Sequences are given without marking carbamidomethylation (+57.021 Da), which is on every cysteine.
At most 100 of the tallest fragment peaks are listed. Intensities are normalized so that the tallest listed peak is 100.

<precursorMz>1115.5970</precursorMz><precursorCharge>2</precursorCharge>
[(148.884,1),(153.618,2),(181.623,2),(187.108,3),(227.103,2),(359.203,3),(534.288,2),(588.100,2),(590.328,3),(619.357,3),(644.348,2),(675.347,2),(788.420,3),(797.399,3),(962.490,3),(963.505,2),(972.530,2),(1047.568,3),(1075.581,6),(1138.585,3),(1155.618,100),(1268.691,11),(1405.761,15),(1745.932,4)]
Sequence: SVTPTPELHLPPVNEFIPSR, strong, 90%
Elemental formula: C102H160N26O30
Theoretical neutral mass: 2229.1794 Da
Mass error: +0.0 ppm
Intensity explained: 86%
Cleavages seen: 6 of 19
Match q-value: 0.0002
Organism: Trichoplusia ni
Fragment annotation:
  187.108 b2
  227.103 internal PE
  359.203 y3
  590.328 internal PELHL
  619.357 y5
  675.347 internal PTPELH
  962.490 b9
  963.505 y17-NH3^2
  1075.581 b10
  1138.585 y10-NH3
  1155.618 y10
  1268.691 y11
  1405.761 y12

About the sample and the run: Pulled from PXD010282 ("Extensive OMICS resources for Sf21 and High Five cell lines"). Species listed for the study: Spodoptera frugiperda and Trichoplusia ni. The sample: strain: High Five; material: cells; extract: tryptic peptides, high pH reversed-phase prefractionated; method: MaxQuant Andromeda peak list, HCD FTMS. The proteins underwent trypsin digestion. Where isotope peaks gave a fragment's charge, it was converted to its singly charged m/z.